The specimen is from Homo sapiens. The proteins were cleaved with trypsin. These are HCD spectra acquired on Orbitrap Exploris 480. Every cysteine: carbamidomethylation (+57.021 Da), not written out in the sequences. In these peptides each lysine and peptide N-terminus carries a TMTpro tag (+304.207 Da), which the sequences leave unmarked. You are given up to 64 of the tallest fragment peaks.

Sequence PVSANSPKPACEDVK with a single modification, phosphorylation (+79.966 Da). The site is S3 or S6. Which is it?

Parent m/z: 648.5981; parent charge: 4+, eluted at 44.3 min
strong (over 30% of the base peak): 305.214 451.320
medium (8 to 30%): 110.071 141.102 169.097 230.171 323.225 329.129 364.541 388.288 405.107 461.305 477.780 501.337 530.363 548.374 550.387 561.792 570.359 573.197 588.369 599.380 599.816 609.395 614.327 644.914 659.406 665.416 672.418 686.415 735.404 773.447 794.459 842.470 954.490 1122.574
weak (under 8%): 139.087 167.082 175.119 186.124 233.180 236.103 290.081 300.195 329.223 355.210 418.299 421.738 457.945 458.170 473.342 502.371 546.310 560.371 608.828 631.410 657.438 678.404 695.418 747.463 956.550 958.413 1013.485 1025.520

The residue carrying it is S6: PVSANS(+79.97)PKPACEDVK. b3 at 588.369, b4 at 659.406 and b5 at 773.447 will fit S6 but will not fit S3.

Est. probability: 0.99
What each peak is:
int PA-CO	141.102
int PA	169.097
int CE	290.081
cleaved tag	305.214
int PAC	329.129
int CED	405.107
y1	451.320
int PACE	458.170
a2	473.342
b2	501.337
int PK	530.363
y2	550.387
a3	560.371
y7++	561.792
b3-H2O	570.359
int PACED	573.197
b3	588.369
a4	631.410
b4	659.406
y3	665.416
b8-H3PO4++	686.415
b8++	735.404
b5	773.447
y4	794.459
b6-H3PO4	842.470
y5	954.490
y6	1025.520
y7	1122.574